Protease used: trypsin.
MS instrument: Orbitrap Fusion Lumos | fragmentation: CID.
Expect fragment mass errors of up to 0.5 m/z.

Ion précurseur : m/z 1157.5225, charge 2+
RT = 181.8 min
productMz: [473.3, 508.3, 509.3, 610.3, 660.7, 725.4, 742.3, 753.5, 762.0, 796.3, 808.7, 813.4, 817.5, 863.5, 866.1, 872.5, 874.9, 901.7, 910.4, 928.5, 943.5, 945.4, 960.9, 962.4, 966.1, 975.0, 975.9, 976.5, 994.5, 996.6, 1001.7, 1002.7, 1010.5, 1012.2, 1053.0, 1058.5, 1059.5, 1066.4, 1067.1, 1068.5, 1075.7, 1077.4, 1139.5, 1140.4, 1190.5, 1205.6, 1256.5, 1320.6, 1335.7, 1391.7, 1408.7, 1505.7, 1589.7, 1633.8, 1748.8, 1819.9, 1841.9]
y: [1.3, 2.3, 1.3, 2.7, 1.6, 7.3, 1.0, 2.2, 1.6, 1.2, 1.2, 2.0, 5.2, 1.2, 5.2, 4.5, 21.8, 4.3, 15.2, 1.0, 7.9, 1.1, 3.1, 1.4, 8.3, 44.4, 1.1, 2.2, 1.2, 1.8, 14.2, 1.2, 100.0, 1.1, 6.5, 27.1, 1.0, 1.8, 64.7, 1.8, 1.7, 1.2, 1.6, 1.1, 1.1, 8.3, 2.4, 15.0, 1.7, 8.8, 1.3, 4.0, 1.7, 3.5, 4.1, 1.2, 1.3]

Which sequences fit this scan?
(+229.16)-GSVHDFADFDANQDAEALY (0.99)

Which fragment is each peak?
* 1256.5 = y11
* 610.3 = b4
* 725.4 = b5
* 872.5 = b6
* 943.5 = b7
* 1058.5 = b8
* 1205.6 = b9
* 1320.6 = b10
* 1391.7 = b11
* 1505.7 = b12
* 753.5 = b12^2+
* 1633.8 = b13
* 817.5 = b13^2+
* 1748.8 = b14
* 874.9 = b14^2+
* 910.4 = b15^2+
* 975.0 = b16^2+
* 1010.5 = b17^2+
* 1067.1 = b18^2+
* 976.5 = y9-H2O
* 966.1 = b16-H2O^2+
* 1001.7 = b17-H2O^2+
* 1059.5 = b8 M+1

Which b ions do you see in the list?
b4, b5, b6, b7, b8, b9, b10, b11, b12, b13, b14, b15, b16, b17 and b18.